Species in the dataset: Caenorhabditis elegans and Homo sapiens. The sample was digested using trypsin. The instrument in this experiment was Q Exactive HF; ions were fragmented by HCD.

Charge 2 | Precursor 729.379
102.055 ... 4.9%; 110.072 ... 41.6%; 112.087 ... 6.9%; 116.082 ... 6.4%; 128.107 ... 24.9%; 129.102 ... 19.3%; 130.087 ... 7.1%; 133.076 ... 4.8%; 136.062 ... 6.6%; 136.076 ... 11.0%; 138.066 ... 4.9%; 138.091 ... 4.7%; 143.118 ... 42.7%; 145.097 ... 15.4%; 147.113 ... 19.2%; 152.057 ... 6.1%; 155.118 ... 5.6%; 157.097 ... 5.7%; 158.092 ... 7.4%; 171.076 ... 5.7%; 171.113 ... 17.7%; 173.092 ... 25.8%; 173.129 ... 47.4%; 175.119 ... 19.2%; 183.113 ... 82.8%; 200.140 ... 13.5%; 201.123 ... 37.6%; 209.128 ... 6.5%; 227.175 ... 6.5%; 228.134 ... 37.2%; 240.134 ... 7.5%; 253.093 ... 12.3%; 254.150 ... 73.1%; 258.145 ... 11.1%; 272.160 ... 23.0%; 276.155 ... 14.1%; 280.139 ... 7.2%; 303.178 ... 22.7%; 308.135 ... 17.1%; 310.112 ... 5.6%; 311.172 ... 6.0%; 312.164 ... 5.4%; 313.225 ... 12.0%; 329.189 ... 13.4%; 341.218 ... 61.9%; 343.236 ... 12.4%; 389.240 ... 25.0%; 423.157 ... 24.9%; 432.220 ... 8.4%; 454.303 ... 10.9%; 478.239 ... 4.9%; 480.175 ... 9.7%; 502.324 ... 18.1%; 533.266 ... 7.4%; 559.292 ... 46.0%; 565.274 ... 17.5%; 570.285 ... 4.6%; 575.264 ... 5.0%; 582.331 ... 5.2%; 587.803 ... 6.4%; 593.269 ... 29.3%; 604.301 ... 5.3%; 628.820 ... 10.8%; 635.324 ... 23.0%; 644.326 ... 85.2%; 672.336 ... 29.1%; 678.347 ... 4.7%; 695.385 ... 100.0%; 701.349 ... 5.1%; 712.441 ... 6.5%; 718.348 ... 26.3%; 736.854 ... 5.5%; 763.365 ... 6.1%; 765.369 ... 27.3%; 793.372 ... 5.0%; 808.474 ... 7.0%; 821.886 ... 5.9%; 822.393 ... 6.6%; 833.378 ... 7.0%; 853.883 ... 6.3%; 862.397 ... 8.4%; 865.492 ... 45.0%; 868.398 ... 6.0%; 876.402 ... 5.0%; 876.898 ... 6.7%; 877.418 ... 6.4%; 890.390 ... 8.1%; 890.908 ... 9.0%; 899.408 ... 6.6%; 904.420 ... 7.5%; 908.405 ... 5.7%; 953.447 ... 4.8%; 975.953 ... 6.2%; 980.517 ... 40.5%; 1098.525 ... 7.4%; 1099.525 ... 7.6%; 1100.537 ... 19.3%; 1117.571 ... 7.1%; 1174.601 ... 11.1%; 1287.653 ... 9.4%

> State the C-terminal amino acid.
Arginine, R.

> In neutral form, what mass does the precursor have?
M = (m/z − 1.00728) × 2 = 1456.743 Da.

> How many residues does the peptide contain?
15 amino acid residues.

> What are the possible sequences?
1. GLP[+15.9949]GHDGLP[+15.9949]GPVGPR (90%)

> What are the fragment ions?
175.12 is y1; 329.19 is y3; 582.33 is y6; 695.39 is y7; 808.47 is y8; 865.49 is y9; 980.52 is y10; 1117.57 is y11; 559.29 is y11++; 1174.60 is y12; 587.80 is y12++; 1287.65 is y13; 644.33 is y13++; 171.11 is b2; 478.24 is b5; 593.27 is b6; 763.37 is b8; 158.09 is y1-NH3; 312.16 is y3-NH3; 1100.54 is y11-NH3; 635.32 is y13-H2O++; 575.26 is b6-H2O; 143.12 is a2; 565.27 is a6; 254.15 is internal-GPV; 308.14 is internal-P[+15.9949]GH; 310.11 is internal-GHD; 311.17 is internal-GPVG; 110.07 is immonium H; 112.09 is immonium R-NH3